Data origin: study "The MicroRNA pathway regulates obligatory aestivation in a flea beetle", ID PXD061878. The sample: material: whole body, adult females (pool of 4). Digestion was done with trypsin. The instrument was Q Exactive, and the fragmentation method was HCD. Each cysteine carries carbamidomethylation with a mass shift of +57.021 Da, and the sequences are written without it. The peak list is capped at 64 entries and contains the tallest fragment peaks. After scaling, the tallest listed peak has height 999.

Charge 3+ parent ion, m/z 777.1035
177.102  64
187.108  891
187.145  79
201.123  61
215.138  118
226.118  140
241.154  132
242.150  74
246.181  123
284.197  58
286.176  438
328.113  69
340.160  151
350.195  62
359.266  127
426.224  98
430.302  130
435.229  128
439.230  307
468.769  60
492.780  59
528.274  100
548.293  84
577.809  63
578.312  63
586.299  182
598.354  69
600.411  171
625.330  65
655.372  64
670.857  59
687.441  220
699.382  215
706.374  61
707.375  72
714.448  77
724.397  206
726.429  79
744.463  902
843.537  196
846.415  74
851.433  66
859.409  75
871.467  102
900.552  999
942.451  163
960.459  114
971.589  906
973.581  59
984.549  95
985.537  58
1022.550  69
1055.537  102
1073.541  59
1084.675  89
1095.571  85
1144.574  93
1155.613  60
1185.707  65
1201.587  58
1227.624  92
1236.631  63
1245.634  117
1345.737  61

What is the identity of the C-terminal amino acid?
Lysine, written K.

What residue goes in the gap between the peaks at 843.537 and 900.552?
With a residue mass of 57.021, glycine (G) matches the gap of 57.015.

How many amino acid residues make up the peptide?
Residues: 23.

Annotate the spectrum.
246.181 y2 +VK, 359.266 y3 +L, 430.302 y4 +A, 600.411 y6 +GL, 687.441 y7 +S, 744.463 y8 +G, 843.537 y9 +V, 900.552 y10 +G, 971.589 y11 +A, 1084.675 y12 +I, 1185.707 y13 +T, 1345.737 y14 +C, 187.108 b2 +SV, 286.176 b3 +V, 625.330 b6 +PQN, 724.397 b7 +V, 871.467 b8 +F, 984.549 b9 +L, 1144.574 b10 +C, 1245.634 b11 +T, 707.375 b7-17, 1227.624 b11-18, 187.145 int(TI-28), 215.138 int(TI), 226.118 int(PQ), 242.150 int(IAG), 284.197 int(ALV), 340.160 int(PQN), 439.230 int(VPQN), 586.299 int(PQNVF), 699.382 int(PQNVFL)

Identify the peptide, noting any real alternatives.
{"SVVPQNVFLCTIAGVGSGLALVK": 0.99}

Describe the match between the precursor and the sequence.
Calculation gives m/z 777.1031, hence an error of +0.5 ppm.

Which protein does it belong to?
Uncharacterized protein (PSYICH_LOCUS12095, A0A9P0D055), residues 114 to 136.

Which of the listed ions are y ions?
y2, y3, y4, y6, y7, y8, y9, y10, y11, y12, y13 and y14.